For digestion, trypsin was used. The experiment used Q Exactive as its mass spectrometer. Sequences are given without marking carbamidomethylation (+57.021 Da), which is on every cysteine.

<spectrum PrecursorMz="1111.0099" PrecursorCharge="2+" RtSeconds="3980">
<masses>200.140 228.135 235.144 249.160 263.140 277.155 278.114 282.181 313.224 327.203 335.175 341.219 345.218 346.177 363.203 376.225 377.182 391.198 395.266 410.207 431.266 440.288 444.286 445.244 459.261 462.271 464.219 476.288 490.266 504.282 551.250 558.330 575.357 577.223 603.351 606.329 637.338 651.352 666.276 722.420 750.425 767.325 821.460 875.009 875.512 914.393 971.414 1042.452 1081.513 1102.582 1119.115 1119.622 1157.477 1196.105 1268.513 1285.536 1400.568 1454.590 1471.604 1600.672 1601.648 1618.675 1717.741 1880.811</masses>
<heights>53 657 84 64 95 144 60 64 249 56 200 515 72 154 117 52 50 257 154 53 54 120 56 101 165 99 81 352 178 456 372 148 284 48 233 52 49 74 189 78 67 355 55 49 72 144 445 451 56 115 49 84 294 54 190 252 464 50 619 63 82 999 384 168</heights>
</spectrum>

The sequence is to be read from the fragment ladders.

From precursor m/z 1111.0099 and charge 2+, the neutral mass comes to 2220.005 Da.

y ladder, read from the C-terminal end, beginning with water plus a proton (19.018):
y? 335.175: +316.157 = an open gap
y? 464.219: +129.044 = E
y? 551.250: +87.031 = S
y? 666.276: +115.026 = D
y? 767.325: +101.049 = T
y? 914.393: +147.068 = F
y? 971.414: +57.021 = G
y? 1042.452: +71.038 = A
y? 1157.477: +115.025 = D
y? 1285.536: +128.059 = Q
y? 1400.568: +115.032 = D
y? 1471.604: +71.036 = A
y? 1618.675: +147.071 = F
y? 1717.741: +99.066 = V
y? 1880.811: +163.070 = Y
Spacing between the final y ion and MH+: 340.20 = an open gap

Reading from the N-terminal end, the b series starts at a proton (1.007):
b? 228.135: +227.128 = a gap consistent with A + R, or L/I + N, or Q + V
b? 341.219: +113.084 = L/I
b? 504.282: +163.063 = Y
b? 603.351: +99.069 = V
b? 750.425: +147.074 = F
b? 821.460: +71.035 = A

Together the steps give {227.128}LYVFADQDAGFTDSE{316.157}, with each open stretch written as its mass. I and L are not distinguished.

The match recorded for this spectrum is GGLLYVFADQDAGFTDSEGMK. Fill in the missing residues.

- GGL: calculated 227.127, observed 227.128
- GMK: calculated 316.157, observed 316.157
Its calculated mass is 2220.004 Da, and the precursor gives 2220.005.

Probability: 99%
Assignments: 335.18 is y3, 464.22 is y4, 551.25 is y5, 666.28 is y6, 767.33 is y7, 914.39 is y8, 971.41 is y9, 1042.45 is y10, 1157.48 is y11, 1285.54 is y12, 1400.57 is y13, 1471.60 is y14, 1618.68 is y15, 1717.74 is y16, 1880.81 is y17, 228.14 is b3, 341.22 is b4, 504.28 is b5, 603.35 is b6, 750.43 is b7, 821.46 is b8, 1268.51 is y12-NH3, 1600.67 is y15-H2O, 1601.65 is y15-NH3, 200.14 is a3, 313.22 is a4, 476.29 is a5, 575.36 is a6, 722.42 is a7, 235.14 is int. YV-CO, 249.16 is int. LY-CO, 263.14 is int. YV, 277.16 is int. LY, 376.23 is int. LYV, 377.18 is int. AGFT, 410.21 is int. YVF